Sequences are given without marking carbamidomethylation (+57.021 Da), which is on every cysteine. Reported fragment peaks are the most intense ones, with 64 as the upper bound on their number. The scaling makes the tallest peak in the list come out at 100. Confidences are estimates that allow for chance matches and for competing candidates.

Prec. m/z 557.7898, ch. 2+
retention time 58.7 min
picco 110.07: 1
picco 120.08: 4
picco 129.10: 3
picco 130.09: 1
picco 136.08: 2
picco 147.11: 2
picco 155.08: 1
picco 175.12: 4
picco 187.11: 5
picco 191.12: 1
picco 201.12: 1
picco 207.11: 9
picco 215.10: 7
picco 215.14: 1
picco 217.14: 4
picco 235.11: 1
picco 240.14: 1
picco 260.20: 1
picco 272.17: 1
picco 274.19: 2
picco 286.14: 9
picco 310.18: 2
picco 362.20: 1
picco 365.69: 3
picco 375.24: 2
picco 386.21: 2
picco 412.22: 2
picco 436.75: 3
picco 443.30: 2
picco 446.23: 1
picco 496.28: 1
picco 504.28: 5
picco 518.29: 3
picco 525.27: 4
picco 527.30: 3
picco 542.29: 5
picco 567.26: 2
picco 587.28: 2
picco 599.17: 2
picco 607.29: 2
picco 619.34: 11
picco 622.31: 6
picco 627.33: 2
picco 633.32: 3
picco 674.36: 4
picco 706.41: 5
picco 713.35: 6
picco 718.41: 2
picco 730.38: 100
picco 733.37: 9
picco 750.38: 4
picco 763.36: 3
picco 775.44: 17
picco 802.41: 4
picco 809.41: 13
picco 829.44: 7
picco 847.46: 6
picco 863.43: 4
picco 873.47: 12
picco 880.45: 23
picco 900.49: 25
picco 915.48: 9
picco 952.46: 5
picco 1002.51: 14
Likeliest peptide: DVAVPEESLR
Conf.: 0.99
PTMs: none | Molecular formula: C47H79N13O18 | Precursor error: -1.4 ppm | Matched intensity: 44% | Bonds covered: 7 of 9 | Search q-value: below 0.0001 | Protein: WD domain, G-beta repeat-containing protein (BN1205_010775, V4Z2X0) | Protein's organism: Toxoplasma gondii | Measured neutral mass: 1113.565 Da
Matched peaks: 175.12 [y1 +R] | 375.24 [y3 +SL] | 504.28 [y4 +E] | 633.32 [y5 +E] | 730.38 [y6 +P] | 365.69 [y6^2] | 829.44 [y7 +V] | 900.49 [y8 +A] | 215.10 [b2 +DV] | 286.14 [b3 +A] | 713.35 [y6-NH3] | 187.11 [a2] | 201.12 [internal-SL]

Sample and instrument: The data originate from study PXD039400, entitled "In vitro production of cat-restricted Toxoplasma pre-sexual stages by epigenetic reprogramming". Species in the dataset: Homo sapiens and Toxoplasma gondii RH. Conditions of this sample: strain: RH AP2XII-1 mAID / AP2XI-2 mAID; material: infected human foreskin fibroblast cells; genotype: AP2XII-1 and AP2XI-2 conditional double knockdown (auxin-inducible degron); treatment: indole-3-acetic acid (AP2 depletion); time: 48 h; medium: DMEM with 10% fetal bovine serum. Proteolysis was carried out with trypsin. The data come from Q Exactive HF.